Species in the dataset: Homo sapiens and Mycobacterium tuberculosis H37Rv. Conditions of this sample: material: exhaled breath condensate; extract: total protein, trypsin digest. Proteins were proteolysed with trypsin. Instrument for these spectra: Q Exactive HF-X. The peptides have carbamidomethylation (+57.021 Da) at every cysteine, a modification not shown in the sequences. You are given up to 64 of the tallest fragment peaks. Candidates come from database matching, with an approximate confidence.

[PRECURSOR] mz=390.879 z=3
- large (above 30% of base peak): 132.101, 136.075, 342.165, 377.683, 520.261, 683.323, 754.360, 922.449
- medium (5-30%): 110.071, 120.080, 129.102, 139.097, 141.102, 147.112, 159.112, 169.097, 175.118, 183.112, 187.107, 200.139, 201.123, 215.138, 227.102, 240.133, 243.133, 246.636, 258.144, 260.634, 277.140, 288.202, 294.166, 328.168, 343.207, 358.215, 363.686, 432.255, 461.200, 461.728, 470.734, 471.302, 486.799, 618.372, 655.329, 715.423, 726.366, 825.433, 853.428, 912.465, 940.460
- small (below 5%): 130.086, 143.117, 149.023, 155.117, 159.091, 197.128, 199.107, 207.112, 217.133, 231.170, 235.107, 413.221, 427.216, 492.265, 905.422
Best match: RHPEYAVSVL
Match probability: 99%
PTMs: none
Chemical formula: C53H83N15O15
Theoretical neutral mass: 1169.6193 Da
Matched intensity: 69%
Backbone bonds with an ion: 7 of 9
Protein: Albumin (ALB, P02769)
Position in protein: 360-369
Neutral mass: 1169.615 Da
Cleavage: one end was not made by the enzyme
Residues the ladder does not order: R1-H2, P3-E4
Marked peaks:
m/z 110.071: H immonium
m/z 132.101: y1
m/z 136.075: Y immonium
m/z 187.107: b3-H2O^2
m/z 199.107: PE-CO internal
m/z 207.112: YA-CO internal
m/z 227.102: PE internal
m/z 231.170: y2
m/z 235.107: YA internal
m/z 240.133: AVS-H2O internal
m/z 258.144: AVS internal
m/z 260.634: b4^2
m/z 277.140: b2-NH3
m/z 294.166: b2
m/z 342.165: b5^2
m/z 377.683: b6^2
m/z 427.216: b7^2
m/z 461.200: PEYA internal
m/z 461.728: b8-H2O^2
m/z 470.734: b8^2
m/z 492.265: a4
m/z 520.261: b4
m/z 655.329: a5
m/z 683.323: b5
m/z 726.366: a6
m/z 754.360: b6
m/z 825.433: a7
m/z 853.428: b7
m/z 912.465: a8
m/z 922.449: b8-H2O
m/z 940.460: b8